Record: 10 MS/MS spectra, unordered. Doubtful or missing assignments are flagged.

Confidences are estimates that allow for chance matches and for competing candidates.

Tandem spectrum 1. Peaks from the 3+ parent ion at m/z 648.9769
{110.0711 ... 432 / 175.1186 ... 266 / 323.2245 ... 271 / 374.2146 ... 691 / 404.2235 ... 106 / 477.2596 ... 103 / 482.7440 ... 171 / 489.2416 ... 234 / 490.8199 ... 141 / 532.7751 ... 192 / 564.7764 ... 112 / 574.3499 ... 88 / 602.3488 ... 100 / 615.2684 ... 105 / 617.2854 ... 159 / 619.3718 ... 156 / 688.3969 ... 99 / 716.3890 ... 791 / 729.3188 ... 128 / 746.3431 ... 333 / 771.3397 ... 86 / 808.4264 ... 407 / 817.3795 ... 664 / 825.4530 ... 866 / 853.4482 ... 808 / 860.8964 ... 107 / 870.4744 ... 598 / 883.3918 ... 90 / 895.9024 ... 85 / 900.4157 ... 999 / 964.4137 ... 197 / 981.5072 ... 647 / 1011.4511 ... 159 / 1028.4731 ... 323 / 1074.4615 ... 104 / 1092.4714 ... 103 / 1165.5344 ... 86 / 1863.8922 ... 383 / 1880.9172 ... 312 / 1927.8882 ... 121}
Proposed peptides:
1) [TMTpro]-QSVN[Ammonia-loss]HQM[Oxidation]AQEDAQR (0.70)
2) another sequence or form (0.30)
Ions assigned: y_1 +R = 175.1186; y_3 +AQ = 374.2146; y_4 +D = 489.2416; y_6 +QE = 746.3431; y_7 +A = 817.3795; y_8 +M[Oxidation] = 964.4137; y_9 +Q = 1092.4714; y_10++ +H = 615.2684; b_3 +[TMTpro]-QSV = 619.3718; b_4 +N[Ammonia-loss] = 716.3890; b_5 +H = 853.4482; b_6 +Q = 981.5072; b_7++ +M[Oxidation] = 564.7764; y_6-NH3 = 729.3188; y_8-CH4SO = 900.4157; y_9-CH4SO = 1028.4731; y_9-H2O = 1074.4615; y_10-CH4SO = 1165.5344; b_3-NH3 = 602.3488; b_6-NH3++ = 482.7440; a_4 = 688.3969; a_5 = 825.4530; Imm-H = 110.0711

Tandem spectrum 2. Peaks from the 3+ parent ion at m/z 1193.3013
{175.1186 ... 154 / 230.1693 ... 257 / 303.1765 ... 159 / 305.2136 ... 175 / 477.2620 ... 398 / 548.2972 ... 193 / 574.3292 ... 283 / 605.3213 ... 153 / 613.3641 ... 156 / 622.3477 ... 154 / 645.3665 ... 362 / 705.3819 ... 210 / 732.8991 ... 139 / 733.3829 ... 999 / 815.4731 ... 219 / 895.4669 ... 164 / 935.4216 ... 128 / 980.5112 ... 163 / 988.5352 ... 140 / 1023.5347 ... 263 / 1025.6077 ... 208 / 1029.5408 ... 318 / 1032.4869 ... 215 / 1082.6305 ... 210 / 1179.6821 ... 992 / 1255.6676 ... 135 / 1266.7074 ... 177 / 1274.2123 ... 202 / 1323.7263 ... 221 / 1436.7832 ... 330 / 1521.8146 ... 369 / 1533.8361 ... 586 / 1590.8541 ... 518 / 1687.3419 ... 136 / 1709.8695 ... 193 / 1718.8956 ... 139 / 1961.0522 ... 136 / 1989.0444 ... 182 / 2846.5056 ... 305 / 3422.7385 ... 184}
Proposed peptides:
1) [TMTpro]-GDAGQP[Oxidation]GEK[TMTpro]GPP[Oxidation]GAQGPP[Oxidation]GSPGPLGIAGLTGAR (0.70)
2) another sequence or form (0.30)
Ions assigned: y_1 +R = 175.1186; y_3 +GA = 303.1765; y_6 +GLT = 574.3292; y_7 +A = 645.3665; y_9 +GI = 815.4731; y_11 +PL = 1025.6077; y_12 +G = 1082.6305; y_13 +P = 1179.6821; y_14 +S = 1266.7074; y_15 +G = 1323.7263; y_16 +P[Oxidation] = 1436.7832; y_17 +P = 1533.8361; y_18 +G = 1590.8541; y_22++ = 980.5112; b_2 +[TMTpro]-GD = 477.2620; b_3 +A = 548.2972; b_4 +G = 605.3213; b_5 +Q = 733.3829; b_8 +P[Oxidation]GE = 1032.4869; b_9++ +K[TMTpro] = 732.8991; b_10 +G = 1521.8146; a_5 = 705.3819; intact tag = 305.2136

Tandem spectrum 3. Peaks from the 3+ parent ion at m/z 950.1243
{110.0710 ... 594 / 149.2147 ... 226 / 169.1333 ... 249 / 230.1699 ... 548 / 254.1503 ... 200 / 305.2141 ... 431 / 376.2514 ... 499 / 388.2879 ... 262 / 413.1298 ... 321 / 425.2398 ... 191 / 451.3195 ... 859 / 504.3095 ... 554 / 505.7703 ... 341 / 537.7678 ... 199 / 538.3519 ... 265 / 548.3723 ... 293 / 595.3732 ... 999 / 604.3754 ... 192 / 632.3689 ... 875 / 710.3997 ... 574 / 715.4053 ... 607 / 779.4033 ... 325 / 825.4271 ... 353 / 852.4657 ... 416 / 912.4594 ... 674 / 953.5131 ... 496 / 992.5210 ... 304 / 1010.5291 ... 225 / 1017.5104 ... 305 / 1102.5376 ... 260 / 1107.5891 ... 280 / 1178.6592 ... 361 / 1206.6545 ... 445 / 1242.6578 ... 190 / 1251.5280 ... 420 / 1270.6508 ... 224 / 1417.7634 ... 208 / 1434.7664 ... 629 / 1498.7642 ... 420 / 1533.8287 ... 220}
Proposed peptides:
1) [+304.2071]-AQQM[+15.9949]HTGPVLDVC[+45.9877]W[+3.9949]SDDGSK[+304.2071] (0.40)
2) another sequence or form (0.60)
Ions assigned: y_1 +K[+304.2071] = 451.3195; y_2 +S = 538.3519; y_3 +G = 595.3732; y_4 +D = 710.3997; y_5 +D = 825.4271; y_6 +S = 912.4594; y_7 +W[+3.9949] = 1102.5376; y_8 +C[+45.9877] = 1251.5280; b_1 +[+304.2071]-A = 376.2514; b_2 +Q = 504.3095; b_3 +Q = 632.3689; b_4 +M[+15.9949] = 779.4033; b_6 +HT = 1017.5104; b_7++ +G = 537.7678; b_9 +PV = 1270.6508; b_11 +LD = 1498.7642; b_4-CH4SO = 715.4053; b_5-CH4SO = 852.4657; b_6-CH4SO = 953.5131; b_7-CH4SO = 1010.5291; b_8-CH4SO = 1107.5891; b_9-CH4SO = 1206.6545; b_11-CH4SO = 1434.7664; b_12-CH4SO = 1533.8287; a_3 = 604.3754; a_9 = 1242.6578; internal GPV = 254.1503; internal PVLD = 425.2398; Imm-H = 110.0710; intact tag = 305.2141

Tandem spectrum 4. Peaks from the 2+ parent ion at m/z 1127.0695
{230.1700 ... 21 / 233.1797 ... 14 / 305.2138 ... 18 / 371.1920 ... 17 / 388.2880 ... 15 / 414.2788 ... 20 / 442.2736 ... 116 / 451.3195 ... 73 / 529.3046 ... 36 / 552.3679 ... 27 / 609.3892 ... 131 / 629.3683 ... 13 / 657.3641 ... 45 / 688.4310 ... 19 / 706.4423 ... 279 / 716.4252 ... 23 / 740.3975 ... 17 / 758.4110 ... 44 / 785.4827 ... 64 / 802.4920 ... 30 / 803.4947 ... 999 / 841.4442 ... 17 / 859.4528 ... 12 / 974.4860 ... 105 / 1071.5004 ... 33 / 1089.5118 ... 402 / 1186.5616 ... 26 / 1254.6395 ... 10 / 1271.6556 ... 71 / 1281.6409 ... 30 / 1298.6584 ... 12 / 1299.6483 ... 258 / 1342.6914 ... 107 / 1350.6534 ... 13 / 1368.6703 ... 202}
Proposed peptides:
1) [+304.2071]-HSQTTDDPLC[+45.9877]PPGTK[+304.2071] at M+2 (0.90)
Source protein: Collagen alpha-1(IV) chain (Col4a1, P02463)
Ions assigned: y_1 +K[+304.2071] = 451.3195; y_2 +T = 552.3679; y_3 +G = 609.3892; y_4 +P = 706.4423; y_5 +P = 803.4947; b_1 +[+304.2071]-H = 442.2736; b_2 +S = 529.3046; b_3 +Q = 657.3641; b_4 +T = 758.4110; b_5 +T = 859.4528; b_6 +D = 974.4860; b_7 +D = 1089.5118; b_8 +P = 1186.5616; b_9 +L = 1299.6483; y_4-H2O = 688.4310; y_5-H2O = 785.4827; b_4-H2O = 740.3975; b_5-H2O = 841.4442; b_7-H2O = 1071.5004; b_9-H2O = 1281.6409; a_1 = 414.2788; a_3 = 629.3683; a_9 = 1271.6556; intact tag = 305.2138

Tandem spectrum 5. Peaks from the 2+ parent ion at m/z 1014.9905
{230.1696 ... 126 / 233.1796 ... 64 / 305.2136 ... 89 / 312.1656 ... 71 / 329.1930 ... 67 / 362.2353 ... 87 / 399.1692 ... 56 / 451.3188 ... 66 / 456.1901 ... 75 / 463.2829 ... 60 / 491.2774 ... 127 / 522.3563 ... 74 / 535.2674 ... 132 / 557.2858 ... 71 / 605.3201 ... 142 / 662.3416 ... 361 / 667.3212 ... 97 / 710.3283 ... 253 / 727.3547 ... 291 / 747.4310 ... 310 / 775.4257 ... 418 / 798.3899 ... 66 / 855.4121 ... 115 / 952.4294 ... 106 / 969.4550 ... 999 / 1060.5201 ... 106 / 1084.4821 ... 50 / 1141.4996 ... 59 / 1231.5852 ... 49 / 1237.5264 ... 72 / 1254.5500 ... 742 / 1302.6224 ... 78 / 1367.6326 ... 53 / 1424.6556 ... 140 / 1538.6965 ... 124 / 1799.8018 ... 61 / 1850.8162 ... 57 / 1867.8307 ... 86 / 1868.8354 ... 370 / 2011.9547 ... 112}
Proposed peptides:
1) [TMTpro]-GENGLP[Oxidation]GDNGAP[Oxidation]GPMGPR (0.75)
2) another sequence or form (0.25)
Ions assigned: y_3 +GPR = 329.1930; y_5 +PM = 557.2858; y_7 +P[Oxidation]G = 727.3547; y_8 +A = 798.3899; y_9 +G = 855.4121; y_10 +N = 969.4550; y_11 +D = 1084.4821; y_12 +G = 1141.4996; y_13 +P[Oxidation] = 1254.5500; y_14 +L = 1367.6326; y_15 +G = 1424.6556; y_16 +N = 1538.6965; b_1 +[TMTpro]-G = 362.2353; b_2 +E = 491.2774; b_3 +N = 605.3201; b_4 +G = 662.3416; b_5 +L = 775.4257; b_8 +P[Oxidation]GD = 1060.5201; b_10 +NG = 1231.5852; b_11 +A = 1302.6224; y_3-NH3 = 312.1656; y_7-NH3 = 710.3283; y_10-NH3 = 952.4294; y_13-NH3 = 1237.5264; a_2 = 463.2829; a_5 = 747.4310; internal P[Oxidation]GPM = 399.1692; internal P[Oxidation]GPMG = 456.1901; intact tag = 305.2136

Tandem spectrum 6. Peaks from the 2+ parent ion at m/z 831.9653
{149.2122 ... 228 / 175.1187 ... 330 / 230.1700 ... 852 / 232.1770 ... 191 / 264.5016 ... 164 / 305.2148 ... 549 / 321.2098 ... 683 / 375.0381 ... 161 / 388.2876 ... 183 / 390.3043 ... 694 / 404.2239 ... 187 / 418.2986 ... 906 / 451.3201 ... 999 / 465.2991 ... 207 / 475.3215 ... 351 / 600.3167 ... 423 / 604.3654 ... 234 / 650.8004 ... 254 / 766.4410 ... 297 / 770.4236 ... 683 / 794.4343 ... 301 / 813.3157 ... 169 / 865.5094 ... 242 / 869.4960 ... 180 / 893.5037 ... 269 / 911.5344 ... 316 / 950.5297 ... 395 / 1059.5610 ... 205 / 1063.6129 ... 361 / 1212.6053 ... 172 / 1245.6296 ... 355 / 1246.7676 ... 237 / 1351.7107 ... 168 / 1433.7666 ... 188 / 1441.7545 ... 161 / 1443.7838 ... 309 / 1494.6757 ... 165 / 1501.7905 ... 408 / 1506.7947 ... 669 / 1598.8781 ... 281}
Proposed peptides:
1) [+304.2071]-LGEW[+3.9949]VGLC[+45.9877]K[+304.2071] (0.40)
2) another sequence or form (0.60)
Ions assigned: y_1 +K[+304.2071] = 451.3201; y_2 +C[+45.9877] = 600.3167; y_4 +GL = 770.4236; y_5 +V = 869.4960; y_6 +W[+3.9949] = 1059.5610; y_8 +GE = 1245.6296; b_1 +[+304.2071]-L = 418.2986; b_2 +G = 475.3215; b_3 +E = 604.3654; b_4 +W[+3.9949] = 794.4343; b_5 +V = 893.5037; b_6 +G = 950.5297; b_7 +L = 1063.6129; b_8 +C[+45.9877] = 1212.6053; a_1 = 390.3043; a_4 = 766.4410; a_5 = 865.5094; intact tag = 305.2148

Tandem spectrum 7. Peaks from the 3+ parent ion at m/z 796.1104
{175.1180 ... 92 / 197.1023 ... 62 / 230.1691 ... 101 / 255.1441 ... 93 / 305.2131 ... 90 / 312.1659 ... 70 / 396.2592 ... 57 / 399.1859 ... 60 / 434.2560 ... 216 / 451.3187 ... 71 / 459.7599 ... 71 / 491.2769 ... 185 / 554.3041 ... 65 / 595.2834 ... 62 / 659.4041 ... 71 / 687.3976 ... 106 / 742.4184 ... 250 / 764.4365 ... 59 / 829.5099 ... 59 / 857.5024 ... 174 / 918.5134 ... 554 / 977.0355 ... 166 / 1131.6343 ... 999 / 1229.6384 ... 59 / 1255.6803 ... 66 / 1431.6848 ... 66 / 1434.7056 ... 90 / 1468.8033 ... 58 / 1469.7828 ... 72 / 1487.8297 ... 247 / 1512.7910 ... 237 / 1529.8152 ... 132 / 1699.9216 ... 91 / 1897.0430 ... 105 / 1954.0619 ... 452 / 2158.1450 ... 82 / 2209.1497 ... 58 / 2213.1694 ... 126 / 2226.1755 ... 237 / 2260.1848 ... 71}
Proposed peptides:
1) [TMTpro]-EGPVGLP[Oxidation]GIDGRPGPIGPAGPR (0.40)
2) another sequence or form (0.60)
Ions assigned: y_1 +R = 175.1180; y_6 = 554.3041; y_8 +PI = 764.4365; y_10 +PG = 918.5134; y_10++ = 459.7599; y_12 +GR = 1131.6343; y_16 = 1529.8152; y_18 +GL = 1699.9216; y_21++ +GPV = 977.0355; b_1 +[TMTpro]-E = 434.2560; b_2 +G = 491.2769; b_4 +PV = 687.3976; b_6 +GL = 857.5024; b_10 = 1255.6803; b_12 +GR = 1468.8033; y_2-NH3 = 255.1441; y_3-NH3 = 312.1659; y_13-NH3 = 1229.6384; y_16-NH3 = 1512.7910; a_4 = 659.4041; a_6 = 829.5099; internal P[Oxidation]GID = 399.1859; intact tag = 305.2131

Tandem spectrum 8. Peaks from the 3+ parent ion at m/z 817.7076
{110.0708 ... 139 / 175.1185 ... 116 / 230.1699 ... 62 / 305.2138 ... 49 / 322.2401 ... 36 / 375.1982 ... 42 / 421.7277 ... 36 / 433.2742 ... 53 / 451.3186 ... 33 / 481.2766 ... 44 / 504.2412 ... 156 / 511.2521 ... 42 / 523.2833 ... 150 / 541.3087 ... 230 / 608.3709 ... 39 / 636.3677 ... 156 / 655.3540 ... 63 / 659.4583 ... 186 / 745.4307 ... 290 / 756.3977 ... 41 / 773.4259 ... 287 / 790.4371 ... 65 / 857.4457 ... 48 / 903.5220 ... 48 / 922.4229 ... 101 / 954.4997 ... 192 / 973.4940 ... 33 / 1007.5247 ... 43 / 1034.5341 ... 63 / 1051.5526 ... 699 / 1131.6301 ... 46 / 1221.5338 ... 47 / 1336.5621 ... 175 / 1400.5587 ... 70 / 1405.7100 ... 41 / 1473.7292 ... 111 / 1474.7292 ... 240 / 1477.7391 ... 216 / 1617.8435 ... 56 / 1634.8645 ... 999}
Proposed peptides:
1) [+304.2071]-W[+31.9898]LHC[+45.9877]M[+15.9949]TDDPPTTNPPTAR (0.40)
2) another sequence or form (0.60)
Ions assigned: y_1 +R = 175.1185; y_5 = 541.3087; y_6 +N = 655.3540; y_7 +T = 756.3977; y_8 +T = 857.4457; y_9 +P = 954.4997; y_10 +P = 1051.5526; b_1 +[+304.2071]-W[+31.9898] = 523.2833; b_2 +L = 636.3677; b_3 +H = 773.4259; b_4 +C[+45.9877] = 922.4229; b_8 = 1400.5587; y_10-NH3 = 1034.5341; b_7-CH4SO = 1221.5338; b_8-CH4SO = 1336.5621; a_2 = 608.3709; a_3 = 745.4307; internal PPTTN = 511.2521; Imm-H = 110.0708; intact tag = 305.2138

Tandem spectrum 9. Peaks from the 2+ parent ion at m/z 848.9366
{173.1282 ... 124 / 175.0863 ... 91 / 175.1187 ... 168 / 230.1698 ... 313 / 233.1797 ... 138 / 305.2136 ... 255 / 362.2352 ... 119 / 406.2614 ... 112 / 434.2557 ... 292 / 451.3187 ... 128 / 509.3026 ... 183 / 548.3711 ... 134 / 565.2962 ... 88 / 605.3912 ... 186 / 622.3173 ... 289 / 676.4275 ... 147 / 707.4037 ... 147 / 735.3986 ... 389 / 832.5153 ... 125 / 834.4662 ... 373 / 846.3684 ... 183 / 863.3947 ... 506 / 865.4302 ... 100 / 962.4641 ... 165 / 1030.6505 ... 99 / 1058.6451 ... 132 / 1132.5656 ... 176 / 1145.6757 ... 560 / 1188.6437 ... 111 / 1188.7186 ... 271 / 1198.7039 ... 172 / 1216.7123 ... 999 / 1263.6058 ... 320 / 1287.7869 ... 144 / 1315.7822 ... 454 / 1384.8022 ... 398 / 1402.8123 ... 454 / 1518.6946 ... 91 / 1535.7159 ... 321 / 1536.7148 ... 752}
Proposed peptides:
1) [TMTpro]-EMGIVPSW[Oxidation]GGTSR (0.35)
2) [TMTpro]-EMGIVP[Oxidation]SWGGTSR (0.35)
3) another sequence or form (0.30)
Ions assigned, taking the likeliest candidate: y_1 +R = 175.1187; y_8 = 863.3947; y_9 +V = 962.4641; y_11 +GI = 1132.5656; y_12 +M = 1263.6058; b_1 +[TMTpro]-E = 434.2557; b_2 +M = 565.2962; b_3 +G = 622.3173; b_4 +I = 735.3986; b_5 +V = 834.4662; y_8-NH3 = 846.3684; a_1 = 406.2614; a_4 = 707.4037; intact tag = 305.2136

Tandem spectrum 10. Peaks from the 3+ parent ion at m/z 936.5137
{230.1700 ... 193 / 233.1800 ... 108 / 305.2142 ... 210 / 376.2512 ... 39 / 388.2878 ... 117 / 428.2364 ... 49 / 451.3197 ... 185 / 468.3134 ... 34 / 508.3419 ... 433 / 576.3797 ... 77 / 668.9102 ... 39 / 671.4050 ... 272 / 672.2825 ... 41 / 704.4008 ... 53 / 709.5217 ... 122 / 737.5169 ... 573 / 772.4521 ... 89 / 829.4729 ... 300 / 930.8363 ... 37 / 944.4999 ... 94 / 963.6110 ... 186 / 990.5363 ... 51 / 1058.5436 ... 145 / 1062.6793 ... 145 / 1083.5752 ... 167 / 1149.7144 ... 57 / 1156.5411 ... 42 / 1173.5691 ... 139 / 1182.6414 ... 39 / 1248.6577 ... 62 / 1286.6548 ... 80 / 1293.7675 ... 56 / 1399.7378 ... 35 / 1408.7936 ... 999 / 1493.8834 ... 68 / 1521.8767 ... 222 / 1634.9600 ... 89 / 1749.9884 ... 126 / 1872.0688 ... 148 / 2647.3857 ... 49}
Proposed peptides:
1) [TMTpro]-K[TMTpro]PEVSGSDILDNN[Deamidated]GTYGK[TMTpro] (0.99)
Calculated mass: 2806.5170 Da; Backbone bonds with an ion: 15 of 17; Source protein: Protein kinase C delta type (Prkcd, P28867); Residues whose order the peaks leave open: P2-E3, G6-S7
Ions assigned: y_1 +K[TMTpro] = 451.3197; y_2 +G = 508.3419; y_3 +Y = 671.4050; y_4 +T = 772.4521; y_5 +G = 829.4729; y_6 +N[Deamidated] = 944.4999; y_7 +N = 1058.5436; y_8 +D = 1173.5691; y_9 +L = 1286.6548; y_10 +I = 1399.7378; b_1 +[TMTpro]-K[TMTpro] = 737.5169; b_3 +PE = 963.6110; b_4 +V = 1062.6793; b_5 +S = 1149.7144; b_7 +GS = 1293.7675; b_8 +D = 1408.7936; b_9 +I = 1521.8767; b_10 +L = 1634.9600; b_11 +D = 1749.9884; y_8-NH3 = 1156.5411; a_1 = 709.5217; a_9 = 1493.8834; prec-NH3+++ = 930.8363; intact tag = 305.2142

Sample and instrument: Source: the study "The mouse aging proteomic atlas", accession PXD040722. The sample under study is from Mus musculus. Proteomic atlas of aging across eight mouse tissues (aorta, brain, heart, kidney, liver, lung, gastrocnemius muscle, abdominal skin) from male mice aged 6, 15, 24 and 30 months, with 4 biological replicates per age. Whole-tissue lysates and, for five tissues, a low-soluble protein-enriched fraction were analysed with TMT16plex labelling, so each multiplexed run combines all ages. Digested with trypsin. Instrument: Orbitrap Fusion Lumos.